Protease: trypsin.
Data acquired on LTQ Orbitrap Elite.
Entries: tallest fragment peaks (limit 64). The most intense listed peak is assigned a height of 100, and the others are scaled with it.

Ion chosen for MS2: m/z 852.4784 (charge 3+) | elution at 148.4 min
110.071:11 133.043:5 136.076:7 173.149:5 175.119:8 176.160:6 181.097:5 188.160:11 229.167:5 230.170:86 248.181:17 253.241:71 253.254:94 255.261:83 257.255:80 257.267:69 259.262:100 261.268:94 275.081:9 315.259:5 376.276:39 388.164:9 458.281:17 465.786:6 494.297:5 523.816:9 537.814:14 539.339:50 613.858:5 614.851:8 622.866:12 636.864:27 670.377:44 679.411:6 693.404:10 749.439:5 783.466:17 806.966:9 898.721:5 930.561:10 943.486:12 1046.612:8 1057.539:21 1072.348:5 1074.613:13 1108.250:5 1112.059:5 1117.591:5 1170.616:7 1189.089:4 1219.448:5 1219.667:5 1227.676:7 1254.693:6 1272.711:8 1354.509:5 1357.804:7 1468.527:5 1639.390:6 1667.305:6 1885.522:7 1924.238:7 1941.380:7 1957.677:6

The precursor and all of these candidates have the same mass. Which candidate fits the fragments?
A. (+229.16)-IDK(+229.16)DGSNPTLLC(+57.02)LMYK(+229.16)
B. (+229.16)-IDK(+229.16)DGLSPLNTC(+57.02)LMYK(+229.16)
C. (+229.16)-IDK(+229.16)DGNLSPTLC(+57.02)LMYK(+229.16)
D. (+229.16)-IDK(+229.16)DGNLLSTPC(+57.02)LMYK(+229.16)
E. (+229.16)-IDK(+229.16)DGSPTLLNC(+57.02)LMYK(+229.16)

Choice E, (+229.16)-IDK(+229.16)DGSPTLLNC(+57.02)LMYK(+229.16).

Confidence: almost certain, 99%
What each peak is: 230.170: intact tag, 539.339: y2, 670.377: y3, 376.276: y1, 636.864: b8²⁺, 1057.539: y6, 783.466: y4, 458.281: b2, 537.814: b6²⁺, 1074.613: b6, 943.486: y5, 693.404: b9²⁺, 930.561: b4, 806.966: b11²⁺, 388.164: internal LNC(+57.02), 1272.711: b8, 136.076: imm Y, 1170.616: y7, 1254.693: b8-H2O, 465.786: b4²⁺, 315.259: a1, 494.297: b5²⁺, 133.043: imm C(cam)